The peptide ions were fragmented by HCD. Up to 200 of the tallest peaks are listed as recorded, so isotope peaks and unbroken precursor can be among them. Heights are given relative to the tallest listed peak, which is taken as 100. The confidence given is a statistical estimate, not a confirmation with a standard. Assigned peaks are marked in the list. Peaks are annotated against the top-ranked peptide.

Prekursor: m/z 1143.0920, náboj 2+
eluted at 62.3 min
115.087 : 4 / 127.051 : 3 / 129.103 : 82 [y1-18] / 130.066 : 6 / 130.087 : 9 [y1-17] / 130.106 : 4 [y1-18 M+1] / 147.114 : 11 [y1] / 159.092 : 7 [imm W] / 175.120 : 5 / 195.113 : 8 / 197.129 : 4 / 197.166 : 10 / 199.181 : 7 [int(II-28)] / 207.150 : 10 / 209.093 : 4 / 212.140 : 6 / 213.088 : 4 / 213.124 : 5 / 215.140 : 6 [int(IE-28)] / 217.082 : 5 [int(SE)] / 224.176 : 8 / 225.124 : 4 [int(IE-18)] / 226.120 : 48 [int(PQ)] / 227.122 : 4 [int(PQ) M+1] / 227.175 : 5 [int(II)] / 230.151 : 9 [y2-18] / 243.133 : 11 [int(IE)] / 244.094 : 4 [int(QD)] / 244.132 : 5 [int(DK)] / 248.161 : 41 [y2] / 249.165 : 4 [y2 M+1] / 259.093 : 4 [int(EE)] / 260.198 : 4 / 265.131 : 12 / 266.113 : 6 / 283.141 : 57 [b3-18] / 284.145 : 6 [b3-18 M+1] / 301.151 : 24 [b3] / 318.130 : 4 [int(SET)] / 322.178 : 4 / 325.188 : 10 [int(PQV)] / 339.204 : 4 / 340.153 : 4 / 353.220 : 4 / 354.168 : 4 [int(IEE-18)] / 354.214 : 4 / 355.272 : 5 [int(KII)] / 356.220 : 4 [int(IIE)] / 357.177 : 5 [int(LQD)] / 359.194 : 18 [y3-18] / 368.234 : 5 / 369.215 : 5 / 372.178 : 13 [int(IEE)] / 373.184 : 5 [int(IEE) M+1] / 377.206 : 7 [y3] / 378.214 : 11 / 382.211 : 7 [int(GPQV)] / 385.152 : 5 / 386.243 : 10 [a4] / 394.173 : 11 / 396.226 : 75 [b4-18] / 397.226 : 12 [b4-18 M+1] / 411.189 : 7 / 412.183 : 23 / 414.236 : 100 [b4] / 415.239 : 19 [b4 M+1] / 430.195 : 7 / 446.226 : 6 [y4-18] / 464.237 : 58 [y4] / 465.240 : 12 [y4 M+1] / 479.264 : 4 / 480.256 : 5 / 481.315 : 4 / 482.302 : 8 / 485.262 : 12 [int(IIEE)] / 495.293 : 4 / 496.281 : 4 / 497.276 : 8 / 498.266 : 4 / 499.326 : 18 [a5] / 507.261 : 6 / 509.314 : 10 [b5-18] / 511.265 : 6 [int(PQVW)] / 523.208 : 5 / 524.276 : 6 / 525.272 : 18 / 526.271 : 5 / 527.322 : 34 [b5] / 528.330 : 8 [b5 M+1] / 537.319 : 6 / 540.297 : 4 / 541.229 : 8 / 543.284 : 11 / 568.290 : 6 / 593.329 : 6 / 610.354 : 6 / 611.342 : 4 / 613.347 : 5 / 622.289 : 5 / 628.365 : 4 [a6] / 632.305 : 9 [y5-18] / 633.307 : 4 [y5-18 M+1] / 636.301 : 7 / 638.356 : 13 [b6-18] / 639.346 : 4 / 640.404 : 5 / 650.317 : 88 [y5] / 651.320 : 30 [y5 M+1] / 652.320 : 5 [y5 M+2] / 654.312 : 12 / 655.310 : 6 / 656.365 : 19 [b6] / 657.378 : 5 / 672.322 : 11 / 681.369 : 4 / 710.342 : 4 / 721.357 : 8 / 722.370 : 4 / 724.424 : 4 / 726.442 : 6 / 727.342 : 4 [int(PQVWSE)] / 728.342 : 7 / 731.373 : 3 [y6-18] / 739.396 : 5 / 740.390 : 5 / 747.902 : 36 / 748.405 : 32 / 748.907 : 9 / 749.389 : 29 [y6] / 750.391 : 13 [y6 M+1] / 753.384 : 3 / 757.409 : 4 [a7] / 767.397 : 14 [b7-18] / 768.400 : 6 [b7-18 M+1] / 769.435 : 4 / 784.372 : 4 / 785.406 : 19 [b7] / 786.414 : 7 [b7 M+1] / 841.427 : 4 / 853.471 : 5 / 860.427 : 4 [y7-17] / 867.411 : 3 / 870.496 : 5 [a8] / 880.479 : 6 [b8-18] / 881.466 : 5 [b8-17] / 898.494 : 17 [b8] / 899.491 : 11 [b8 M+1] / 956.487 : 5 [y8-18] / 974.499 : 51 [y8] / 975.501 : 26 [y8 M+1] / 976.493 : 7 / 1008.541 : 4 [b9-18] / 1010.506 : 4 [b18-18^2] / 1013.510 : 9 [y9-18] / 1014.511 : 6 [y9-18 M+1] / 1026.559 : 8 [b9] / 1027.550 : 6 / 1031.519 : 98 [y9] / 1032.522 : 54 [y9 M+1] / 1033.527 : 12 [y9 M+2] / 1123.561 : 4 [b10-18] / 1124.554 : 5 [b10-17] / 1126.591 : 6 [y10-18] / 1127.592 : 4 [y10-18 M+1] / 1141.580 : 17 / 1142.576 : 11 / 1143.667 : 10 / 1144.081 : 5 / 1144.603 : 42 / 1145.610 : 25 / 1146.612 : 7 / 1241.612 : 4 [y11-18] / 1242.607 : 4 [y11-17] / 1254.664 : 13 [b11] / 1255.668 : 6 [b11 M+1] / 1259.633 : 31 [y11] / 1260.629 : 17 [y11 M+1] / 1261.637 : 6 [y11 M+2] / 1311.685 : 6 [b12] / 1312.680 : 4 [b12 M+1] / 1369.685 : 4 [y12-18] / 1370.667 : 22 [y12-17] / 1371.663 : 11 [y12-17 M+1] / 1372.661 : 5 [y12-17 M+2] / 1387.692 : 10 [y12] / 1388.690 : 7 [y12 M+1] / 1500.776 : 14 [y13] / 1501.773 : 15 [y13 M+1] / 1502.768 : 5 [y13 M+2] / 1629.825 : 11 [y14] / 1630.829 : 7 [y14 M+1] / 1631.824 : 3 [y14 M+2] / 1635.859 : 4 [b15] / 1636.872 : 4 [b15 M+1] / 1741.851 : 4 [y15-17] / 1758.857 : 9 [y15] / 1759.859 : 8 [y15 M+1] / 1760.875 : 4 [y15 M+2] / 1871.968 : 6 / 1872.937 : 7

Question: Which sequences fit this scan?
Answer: {"GDKIIEELQDLGPQVWSETK": "almost certain"}

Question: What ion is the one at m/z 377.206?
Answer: Peak at m/z 377.206, assigned y3: the last 3 residues (ETK), charge 1+.

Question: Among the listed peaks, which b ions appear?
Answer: b3, b4, b5, b6, b7, b8, b9, b11, b12 and b15.